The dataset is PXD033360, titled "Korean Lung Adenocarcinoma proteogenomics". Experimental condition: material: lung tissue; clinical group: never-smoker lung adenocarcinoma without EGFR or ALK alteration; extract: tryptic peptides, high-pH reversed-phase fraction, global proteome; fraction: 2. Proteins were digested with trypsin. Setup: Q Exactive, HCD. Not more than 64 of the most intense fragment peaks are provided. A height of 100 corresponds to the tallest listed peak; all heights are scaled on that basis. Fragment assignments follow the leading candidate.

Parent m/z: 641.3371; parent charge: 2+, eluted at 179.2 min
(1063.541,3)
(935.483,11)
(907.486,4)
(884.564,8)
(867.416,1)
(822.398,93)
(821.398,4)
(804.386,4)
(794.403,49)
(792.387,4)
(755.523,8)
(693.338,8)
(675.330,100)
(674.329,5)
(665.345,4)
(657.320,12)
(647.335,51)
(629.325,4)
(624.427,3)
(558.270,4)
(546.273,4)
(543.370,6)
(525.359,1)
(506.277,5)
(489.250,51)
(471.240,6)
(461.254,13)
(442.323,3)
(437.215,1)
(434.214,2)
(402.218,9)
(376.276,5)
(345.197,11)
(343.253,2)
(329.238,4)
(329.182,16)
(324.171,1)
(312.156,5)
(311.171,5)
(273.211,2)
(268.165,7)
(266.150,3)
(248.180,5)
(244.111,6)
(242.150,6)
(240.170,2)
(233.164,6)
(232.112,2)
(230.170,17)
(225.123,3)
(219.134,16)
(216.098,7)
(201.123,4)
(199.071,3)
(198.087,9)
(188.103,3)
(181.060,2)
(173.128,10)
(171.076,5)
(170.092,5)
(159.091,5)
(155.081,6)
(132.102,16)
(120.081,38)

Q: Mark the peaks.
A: 132.102 (y(1)+) | 219.134 (y(2)+) | 345.197 (b(1)+) | 402.218 (b(2)+) | 489.250 (b(3)+) | 675.330 (b(4)+) | 822.398 (b(5)+) | 935.483 (b(6)+) | 1063.541 (b(7)+) | 201.123 (y(2)-H2O+) | 329.182 (y(3)-H2O+) | 471.240 (b(3)-H2O+) | 657.320 (b(4)-H2O+) | 804.386 (b(5)-H2O+) | 461.254 (a(3)+) | 647.335 (a(4)+) | 794.403 (a(5)+) | 907.486 (a(6)+) | 188.103 (internal QS-CO) | 198.087 (internal QS-H2O) | 216.098 (internal QS) | 242.150 (internal IQ) | 120.081 (imm. F) | 159.091 (imm. W) | 230.170 (whole tag)

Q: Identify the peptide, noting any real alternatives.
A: (+229.16)-DGSWFIQSL
Conf.: 99%

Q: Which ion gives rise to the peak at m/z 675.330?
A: Ion: b(4)+. m/z: 675.330. Corresponds to the first 4 residues (DGSW), charge 1+.